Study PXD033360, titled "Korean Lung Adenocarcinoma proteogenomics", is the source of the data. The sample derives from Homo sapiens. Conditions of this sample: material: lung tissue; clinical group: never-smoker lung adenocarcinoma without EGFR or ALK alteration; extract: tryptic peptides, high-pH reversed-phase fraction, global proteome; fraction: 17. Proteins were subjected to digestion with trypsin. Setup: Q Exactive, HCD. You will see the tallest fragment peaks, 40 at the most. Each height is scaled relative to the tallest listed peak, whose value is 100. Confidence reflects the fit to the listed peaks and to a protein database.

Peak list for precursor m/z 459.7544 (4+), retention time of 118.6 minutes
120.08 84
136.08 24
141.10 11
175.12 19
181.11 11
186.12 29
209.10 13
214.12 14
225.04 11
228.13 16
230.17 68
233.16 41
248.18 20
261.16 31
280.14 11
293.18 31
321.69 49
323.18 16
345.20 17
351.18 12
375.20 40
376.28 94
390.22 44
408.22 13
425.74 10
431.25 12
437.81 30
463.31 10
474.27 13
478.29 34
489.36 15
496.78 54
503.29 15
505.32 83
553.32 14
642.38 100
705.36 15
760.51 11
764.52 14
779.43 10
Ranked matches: {"FLNVQELAAAHHEK(tmt)": "high, 99%"}
Modifications: a TMT 6/10/11-plex tag on K14
Chemical formula: C80[13C]4H131N22[15N]O23
Theoretical neutral mass: 1834.9893 Da
Error: -0.4 ppm
Explained intensity: 73%
Bond coverage: 10 of 13
Organism: Homo sapiens
Neutral mass: 1834.988 Da
Residues whose order the peaks leave open: F1-L2, Q5-E6
Annotated peaks:
y3	642.38
y1	376.28
Imm-F	120.08
y2	505.32
cleaved tag	230.17
y7++	496.78
y3++	321.69
y4++	390.22
a2	233.16
b3	375.20
b2	261.16
int. NV-CO	186.12
int. LN	228.13
int. NV	214.12
y8++	553.32
b4	474.27
int. AH	209.10
int. AAAH	351.18
int. AAH	280.14
int. AH-CO	181.11
y4	779.43
y5++	425.74